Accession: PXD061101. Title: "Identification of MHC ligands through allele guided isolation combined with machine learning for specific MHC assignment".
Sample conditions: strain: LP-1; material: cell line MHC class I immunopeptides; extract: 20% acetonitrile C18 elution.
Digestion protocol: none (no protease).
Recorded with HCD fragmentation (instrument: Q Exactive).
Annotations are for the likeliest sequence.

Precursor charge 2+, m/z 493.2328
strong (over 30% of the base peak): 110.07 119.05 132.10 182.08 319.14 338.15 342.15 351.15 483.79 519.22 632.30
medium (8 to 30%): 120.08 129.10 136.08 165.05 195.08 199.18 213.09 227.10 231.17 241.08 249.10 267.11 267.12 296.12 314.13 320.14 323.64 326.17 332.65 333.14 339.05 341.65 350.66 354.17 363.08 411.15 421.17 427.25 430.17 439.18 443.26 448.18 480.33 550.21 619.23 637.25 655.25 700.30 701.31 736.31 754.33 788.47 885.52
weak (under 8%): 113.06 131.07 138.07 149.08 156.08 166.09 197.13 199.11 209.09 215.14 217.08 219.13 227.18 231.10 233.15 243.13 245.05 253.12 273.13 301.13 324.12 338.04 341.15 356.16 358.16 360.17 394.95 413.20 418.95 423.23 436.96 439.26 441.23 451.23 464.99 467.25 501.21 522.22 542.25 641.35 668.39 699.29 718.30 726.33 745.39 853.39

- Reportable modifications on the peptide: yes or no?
  Yes, specifically cyclisation to pyroglutamate on the N-terminus.

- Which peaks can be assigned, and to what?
  182.08  y1 +Y
319.14  y2 +H
448.18  y3 +E
519.22  y4 +A
632.30  y5 +L
745.39  y6 +L
241.08  b2 +[-17.0265]-QE
354.17  b3 +L
467.25  b4 +L
301.13  y2-H2O
430.17  y3-H2O
501.21  y4-H2O
213.09  a2
326.17  a3
439.26  a4
338.15  internal AEH
451.23  internal LAEH
110.07  imm H
136.08  imm Y

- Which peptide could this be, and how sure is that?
  [-17.0265]-QELLAEHY
Probability correct: 99%